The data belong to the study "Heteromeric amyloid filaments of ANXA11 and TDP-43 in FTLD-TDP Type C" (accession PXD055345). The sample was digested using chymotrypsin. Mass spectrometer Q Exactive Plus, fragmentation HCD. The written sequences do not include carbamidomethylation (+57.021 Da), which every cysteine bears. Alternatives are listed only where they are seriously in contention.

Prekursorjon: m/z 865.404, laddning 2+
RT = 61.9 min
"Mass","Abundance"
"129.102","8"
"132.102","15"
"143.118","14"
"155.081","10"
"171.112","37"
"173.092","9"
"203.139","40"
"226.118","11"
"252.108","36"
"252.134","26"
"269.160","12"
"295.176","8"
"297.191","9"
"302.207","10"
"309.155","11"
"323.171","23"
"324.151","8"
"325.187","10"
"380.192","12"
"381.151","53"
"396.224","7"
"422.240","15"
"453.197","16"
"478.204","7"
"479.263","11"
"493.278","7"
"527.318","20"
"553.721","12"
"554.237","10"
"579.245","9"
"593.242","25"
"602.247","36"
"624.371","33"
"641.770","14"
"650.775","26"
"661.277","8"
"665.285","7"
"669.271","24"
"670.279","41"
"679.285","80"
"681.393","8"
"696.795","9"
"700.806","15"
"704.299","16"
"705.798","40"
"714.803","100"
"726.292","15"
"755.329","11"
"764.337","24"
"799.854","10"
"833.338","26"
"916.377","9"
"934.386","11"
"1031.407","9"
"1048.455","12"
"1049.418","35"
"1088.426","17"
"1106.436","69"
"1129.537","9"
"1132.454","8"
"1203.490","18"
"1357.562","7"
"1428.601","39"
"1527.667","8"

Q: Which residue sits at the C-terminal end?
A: Residue: leucine or isoleucine (L/I).

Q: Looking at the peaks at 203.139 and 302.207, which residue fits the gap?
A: It works out to 99.068, which fits valine (V) (residue mass 99.068).

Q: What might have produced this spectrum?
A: NHEPPEETDGPPGAVAL (99%)

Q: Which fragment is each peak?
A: 714.803 (b14(2+)), 679.285 (b13(2+)), 1106.436 (b10), 381.151 (b3), 670.279 (b13-H2O(2+)), 705.798 (b14-H2O(2+)), 203.139 (y2), 1428.601 (b14), 171.112 (AV internal), 252.108 (b2), 602.247 (b11(2+)), 1049.418 (b9), 624.371 (y7), 650.775 (b12(2+)), 833.338 (b7), 252.134 (GPP internal), 593.242 (b11-H2O(2+)), 764.337 (b15(2+)), 669.271 (PPEETD internal), 323.171 (PPGA internal), 527.318 (y6), 1203.490 (b11), 1088.426 (b10-H2O), 453.197 (EPPE internal), 704.299 (b6), 422.240 (PPGAV internal), 132.102 (y1), 143.118 (AV-CO internal), 641.770 (b12-H2O(2+)), 553.721 (b10(2+)), 934.386 (b8), 226.118 (PGA internal), 309.155 (GPPG internal), 755.329 (b15-H2O(2+)), 325.187 (PGAV internal), 155.081 (GP internal), 799.854 (b16(2+)), 302.207 (y3), 1031.407 (b9-H2O), 916.377 (b8-H2O), 1527.667 (b15), 681.393 (y8), 478.204 (b4), 396.224 (PGAVA internal), 1357.562 (b13), 493.278 (PPGAVA internal)

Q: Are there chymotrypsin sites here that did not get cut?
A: Missed sites: 0.

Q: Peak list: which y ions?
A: y1, y2, y3, y6, y7 and y8.

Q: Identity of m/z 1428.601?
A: m/z 1428.601 represents b14, namely the first 14 residues (NHEPPEETDGPPGA), charge 1+.